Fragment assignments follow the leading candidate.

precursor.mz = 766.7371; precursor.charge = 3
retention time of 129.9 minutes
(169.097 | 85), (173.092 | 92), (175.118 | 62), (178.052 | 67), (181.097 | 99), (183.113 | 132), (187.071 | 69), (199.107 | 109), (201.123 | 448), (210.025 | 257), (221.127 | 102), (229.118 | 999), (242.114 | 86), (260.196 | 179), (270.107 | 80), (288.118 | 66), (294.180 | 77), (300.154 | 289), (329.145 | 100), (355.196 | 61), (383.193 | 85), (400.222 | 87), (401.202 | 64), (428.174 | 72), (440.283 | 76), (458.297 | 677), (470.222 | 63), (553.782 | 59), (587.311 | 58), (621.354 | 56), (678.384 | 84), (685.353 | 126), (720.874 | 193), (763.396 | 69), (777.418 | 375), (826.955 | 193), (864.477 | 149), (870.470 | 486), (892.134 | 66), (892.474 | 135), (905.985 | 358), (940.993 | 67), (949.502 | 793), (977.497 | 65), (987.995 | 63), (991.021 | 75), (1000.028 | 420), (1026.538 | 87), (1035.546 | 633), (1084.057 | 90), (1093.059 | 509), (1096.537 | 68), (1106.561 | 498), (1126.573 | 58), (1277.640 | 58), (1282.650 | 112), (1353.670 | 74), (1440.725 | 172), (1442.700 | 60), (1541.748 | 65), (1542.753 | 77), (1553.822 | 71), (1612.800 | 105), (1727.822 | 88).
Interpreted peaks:
m/z 229.12: b2
m/z 949.50: y18++
m/z 458.30: y4
m/z 1035.55: y20++
m/z 1093.06: y21++
m/z 870.47: y16++
m/z 201.12: a2
m/z 1000.03: y19++
m/z 777.42: y14++
m/z 905.99: y17++
m/z 300.15: b3
m/z 720.87: y13++
m/z 826.96: y15++
m/z 260.20: y2
m/z 864.48: y8
m/z 685.35: y12++
m/z 199.11: int PT
m/z 181.10: int PT-H2O
m/z 173.09: int AT
m/z 1084.06: y21-H2O++
m/z 1026.54: y20-H2O++
m/z 383.19: b4-H2O
m/z 678.38: y6
m/z 270.11: int DAT-H2O
m/z 440.28: y4-H2O
m/z 991.02: y19-H2O++
m/z 1553.82: y14
m/z 187.07: int DA
m/z 940.99: y18-NH3++
m/z 288.12: int DAT
m/z 401.20: b4
m/z 470.22: b5-H2O
m/z 1126.57: y10
m/z 621.35: y5
Match: IDATSASVLASRFDVSGYPTIK (very strong, 99%)
Formula: C102H164N26O34
Calculated mass: 2297.1903 Da
Matched intensity: 73%
Protein: Protein disulfide-isomerase A4 (PDIA4, P13667)
Residues: 120-141
Taxon: Homo sapiens
Precursor neutral mass: 2297.189 Da

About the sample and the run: Organisms in this study: Homo sapiens and Mus musculus. The protease here was trypsin. MS used: Q Exactive.